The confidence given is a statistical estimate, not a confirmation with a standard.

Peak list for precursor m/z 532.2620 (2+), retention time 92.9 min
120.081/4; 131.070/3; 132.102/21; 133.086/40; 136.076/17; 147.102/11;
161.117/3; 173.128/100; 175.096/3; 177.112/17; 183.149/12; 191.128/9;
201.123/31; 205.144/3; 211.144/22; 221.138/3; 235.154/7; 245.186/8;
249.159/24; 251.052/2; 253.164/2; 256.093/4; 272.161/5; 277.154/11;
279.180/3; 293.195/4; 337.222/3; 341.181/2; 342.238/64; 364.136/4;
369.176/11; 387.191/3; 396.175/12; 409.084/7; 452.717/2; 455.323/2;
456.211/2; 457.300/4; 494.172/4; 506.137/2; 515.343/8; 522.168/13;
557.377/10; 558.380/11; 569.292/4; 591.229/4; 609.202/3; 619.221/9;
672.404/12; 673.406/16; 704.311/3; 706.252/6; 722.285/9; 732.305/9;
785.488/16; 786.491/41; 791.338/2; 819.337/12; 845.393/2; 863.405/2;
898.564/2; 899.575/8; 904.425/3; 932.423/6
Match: SISCCIDPLI (high, 95%)
Modified residues: none
Chemical formula: C45H78N10O15S2
Monoisotopic mass: 1062.5090 Da
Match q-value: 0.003
Protein match: Proteinase-activated receptor 1 (F2R, P25116)
Residues: 361-370
Species: Homo sapiens
Observed mass: 1062.509 Da
Peak identities:
132.10: y_1+
173.13: a_2+
201.12: b_2+
245.19: y_2+
342.24: y_3+
494.17: b_5+
722.29: b_7+
791.34: a_8+
819.34: b_8+
845.39: y_8-H2O+
863.41: y_8+
904.43: a_9+
932.42: b_9+

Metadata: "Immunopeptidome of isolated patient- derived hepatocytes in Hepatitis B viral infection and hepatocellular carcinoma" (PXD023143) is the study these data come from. In terms of species, the sample is from Homo sapiens. Conditions of this sample: extract: HLA-I bound peptides (immunoprecipitation). Data were acquired on peptides that had not been treated with a protease. MS2 spectra: HCD, acquired on Orbitrap Fusion Lumos.